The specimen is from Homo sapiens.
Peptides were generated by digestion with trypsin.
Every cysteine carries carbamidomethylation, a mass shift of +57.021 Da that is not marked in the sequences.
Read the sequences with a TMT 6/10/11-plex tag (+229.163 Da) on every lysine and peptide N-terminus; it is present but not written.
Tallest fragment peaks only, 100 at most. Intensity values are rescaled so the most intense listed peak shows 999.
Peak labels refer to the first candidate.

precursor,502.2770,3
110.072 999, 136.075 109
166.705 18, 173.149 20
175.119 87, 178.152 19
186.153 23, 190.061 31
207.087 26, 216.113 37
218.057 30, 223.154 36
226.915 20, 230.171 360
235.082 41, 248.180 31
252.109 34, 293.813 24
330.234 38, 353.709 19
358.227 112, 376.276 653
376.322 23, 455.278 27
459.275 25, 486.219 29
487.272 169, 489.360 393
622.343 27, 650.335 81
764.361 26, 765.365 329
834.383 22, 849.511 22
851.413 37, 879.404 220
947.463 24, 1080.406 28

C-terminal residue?
That is lysine (K).

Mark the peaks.
* 376.276 = y1 +K
* 489.360 = y2 +I
* 358.227 = b1 +Q
* 487.272 = b2 +E
* 650.335 = b3 +Y
* 765.365 = b4 +D
* 879.404 = b5 +N
* 330.234 = a1
* 459.275 = a2
* 622.343 = a3
* 851.413 = a5
* 252.109 = int NH
* 110.072 = immonium H
* 136.075 = immonium Y
* 230.171 = intact tag

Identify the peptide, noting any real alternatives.
QEYDNHIK
Posterior probability: 99%
Other candidates: nothing close

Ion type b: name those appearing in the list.
b1, b2, b3, b4 and b5.

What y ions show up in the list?
y1 and y2.

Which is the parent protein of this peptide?
NF-kappa-B essential modulator (IKBKG, Q9Y6K9), residues 239 to 246.